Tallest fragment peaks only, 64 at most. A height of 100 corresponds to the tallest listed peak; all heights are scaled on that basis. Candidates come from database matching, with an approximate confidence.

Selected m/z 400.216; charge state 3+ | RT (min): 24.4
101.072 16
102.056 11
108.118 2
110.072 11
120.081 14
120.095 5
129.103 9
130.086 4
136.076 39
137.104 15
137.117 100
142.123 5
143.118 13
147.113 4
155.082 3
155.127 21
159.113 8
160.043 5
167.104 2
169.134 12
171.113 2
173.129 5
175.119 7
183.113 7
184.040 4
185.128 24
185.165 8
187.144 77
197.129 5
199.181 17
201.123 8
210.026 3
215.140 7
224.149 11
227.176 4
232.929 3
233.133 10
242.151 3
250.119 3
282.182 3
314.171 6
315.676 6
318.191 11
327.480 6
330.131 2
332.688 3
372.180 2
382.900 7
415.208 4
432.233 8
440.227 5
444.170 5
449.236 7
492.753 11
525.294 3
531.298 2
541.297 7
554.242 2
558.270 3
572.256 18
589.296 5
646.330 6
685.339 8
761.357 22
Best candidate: TLSK[+8.0142]DDVNYK[+8.0142] (firm)
PTMs: a heavy SILAC label on K4 and a heavy SILAC label on K10
Explained intensity: 50%
Cleavages seen: 8 of 9
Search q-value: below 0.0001
Source protein: Phosphatidylserine synthase 1 (PTDSS1, P48651)
Observed mass: 1197.626 Da
Order not shown by the fragments: T1-L2
Peak labels:
101.072 16 unassigned
102.056 11 unassigned
108.118 2 unassigned
110.072 11 unassigned
120.081 14 unassigned
120.095 5 unassigned
129.103 9 unassigned
130.086 4 unassigned
136.076 39 imm. Y
137.104 15 unassigned
137.117 100 y1-H2O
142.123 5 unassigned
143.118 13 unassigned
147.113 4 unassigned
155.082 3 unassigned
155.127 21 y1
159.113 8 unassigned
160.043 5 unassigned
167.104 2 unassigned
169.134 12 unassigned
171.113 2 unassigned
173.129 5 unassigned
175.119 7 unassigned
183.113 7 unassigned
184.040 4 unassigned
185.128 24 unassigned
185.165 8 unassigned
187.144 77 a2
197.129 5 b2-H2O
199.181 17 unassigned
201.123 8 unassigned
210.026 3 unassigned
215.140 7 b2
224.149 11 unassigned
227.176 4 unassigned
232.929 3 unassigned
233.133 10 unassigned
242.151 3 unassigned
250.119 3 unassigned
282.182 3 unassigned
314.171 6 unassigned
315.676 6 unassigned
318.191 11 y2
327.480 6 unassigned
330.131 2 internal-DDV
332.688 3 unassigned
372.180 2 y6-H2O++
382.900 7 unassigned
415.208 4 y3-NH3
432.233 8 y3
440.227 5 y7-H2O++
444.170 5 internal-DDVN
449.236 7 y7++
492.753 11 y8++
525.294 3 unassigned
531.298 2 y4
541.297 7 unassigned
554.242 2 unassigned
558.270 3 unassigned
572.256 18 unassigned
589.296 5 unassigned
646.330 6 y5
685.339 8 unassigned
761.357 22 y6

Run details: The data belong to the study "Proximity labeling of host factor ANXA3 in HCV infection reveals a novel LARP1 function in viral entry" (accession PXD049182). The sample: organism: Homo sapiens; hepatitis C virus; strain: Huh7.5; material: cell lysate streptavidin pull-down; extract: biotinylated proteins, streptavidin enrichment, in-gel trypsin digest. The digest was prepared with trypsin. MS/MS on Q Exactive, fragmentation by HCD.